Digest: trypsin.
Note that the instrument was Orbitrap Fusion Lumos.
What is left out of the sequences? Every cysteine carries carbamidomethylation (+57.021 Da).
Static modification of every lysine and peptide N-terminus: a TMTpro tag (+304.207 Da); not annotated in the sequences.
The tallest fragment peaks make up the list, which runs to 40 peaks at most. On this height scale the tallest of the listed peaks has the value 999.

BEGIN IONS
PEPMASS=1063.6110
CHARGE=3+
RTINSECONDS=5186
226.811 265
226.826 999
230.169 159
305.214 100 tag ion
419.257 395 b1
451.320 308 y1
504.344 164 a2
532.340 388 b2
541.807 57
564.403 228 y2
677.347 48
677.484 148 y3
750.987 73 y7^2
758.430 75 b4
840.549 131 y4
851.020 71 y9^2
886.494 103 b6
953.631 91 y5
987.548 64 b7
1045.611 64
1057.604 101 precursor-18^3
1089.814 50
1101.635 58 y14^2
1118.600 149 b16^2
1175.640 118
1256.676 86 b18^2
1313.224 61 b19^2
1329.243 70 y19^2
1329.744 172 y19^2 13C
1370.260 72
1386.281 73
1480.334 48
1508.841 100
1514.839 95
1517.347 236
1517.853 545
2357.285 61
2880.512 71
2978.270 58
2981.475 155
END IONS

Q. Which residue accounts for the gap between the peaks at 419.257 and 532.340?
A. The gap comes to 113.083. The residue that fits is leucine or isoleucine (L/I), residue mass 113.084.

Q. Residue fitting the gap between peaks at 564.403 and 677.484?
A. The gap equals 113.081 and corresponds to leucine or isoleucine (L/I), which has a residue mass of 113.084.

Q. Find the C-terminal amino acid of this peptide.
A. Lysine (K)

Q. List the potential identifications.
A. NLPEGATLTASQ[+0.9840]AEKDLYLLK
ID confidence: fairly high, 90%
Runners-up: none

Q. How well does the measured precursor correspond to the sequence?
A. Against the calculated m/z of 1063.6127, the error is -1.6 ppm.

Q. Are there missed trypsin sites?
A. 1, on the C-terminal side of K15.

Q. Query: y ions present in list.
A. y1, y2, y3, y4, y5, y7, y9, y14 and y19.